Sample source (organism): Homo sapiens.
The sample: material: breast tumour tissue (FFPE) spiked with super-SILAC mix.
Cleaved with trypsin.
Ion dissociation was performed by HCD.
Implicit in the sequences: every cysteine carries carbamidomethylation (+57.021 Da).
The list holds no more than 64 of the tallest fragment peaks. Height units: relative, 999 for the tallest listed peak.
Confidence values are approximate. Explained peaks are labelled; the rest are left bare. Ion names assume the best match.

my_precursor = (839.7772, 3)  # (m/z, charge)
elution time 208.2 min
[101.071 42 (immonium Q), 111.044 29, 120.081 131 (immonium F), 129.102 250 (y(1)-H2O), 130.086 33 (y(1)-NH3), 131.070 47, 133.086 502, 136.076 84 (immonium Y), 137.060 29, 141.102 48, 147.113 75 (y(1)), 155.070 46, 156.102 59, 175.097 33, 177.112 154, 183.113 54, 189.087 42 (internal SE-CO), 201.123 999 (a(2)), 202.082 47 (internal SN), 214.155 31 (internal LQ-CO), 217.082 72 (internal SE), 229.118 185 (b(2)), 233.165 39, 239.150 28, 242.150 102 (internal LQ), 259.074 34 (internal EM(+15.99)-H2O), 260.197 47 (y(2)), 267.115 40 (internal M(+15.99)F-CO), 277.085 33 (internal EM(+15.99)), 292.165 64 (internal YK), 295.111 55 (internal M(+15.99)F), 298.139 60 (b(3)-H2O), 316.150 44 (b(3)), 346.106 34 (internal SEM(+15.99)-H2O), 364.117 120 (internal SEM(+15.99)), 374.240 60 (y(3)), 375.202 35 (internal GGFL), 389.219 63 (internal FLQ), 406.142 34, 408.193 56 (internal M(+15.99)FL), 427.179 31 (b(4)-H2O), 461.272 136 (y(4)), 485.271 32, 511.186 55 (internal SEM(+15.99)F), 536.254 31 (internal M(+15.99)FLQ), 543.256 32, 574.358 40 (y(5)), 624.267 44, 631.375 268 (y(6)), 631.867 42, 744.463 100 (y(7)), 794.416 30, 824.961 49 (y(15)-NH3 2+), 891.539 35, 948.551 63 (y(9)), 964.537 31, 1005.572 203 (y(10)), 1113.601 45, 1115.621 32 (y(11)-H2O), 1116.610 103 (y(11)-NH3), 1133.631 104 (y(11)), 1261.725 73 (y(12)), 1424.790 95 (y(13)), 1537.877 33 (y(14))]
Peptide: DISEM(+15.99)FLQIYKQGGFLGLSNIK [0.99]
Mods: oxidation on M5 | Chemical formula: C115H181N27O34S | Intensity explained: 75% | Cleavages seen: 15 of 21 | Organism: Homo sapiens | Residues the ladder does not order: D1-I2, E4-Q8, G14-F15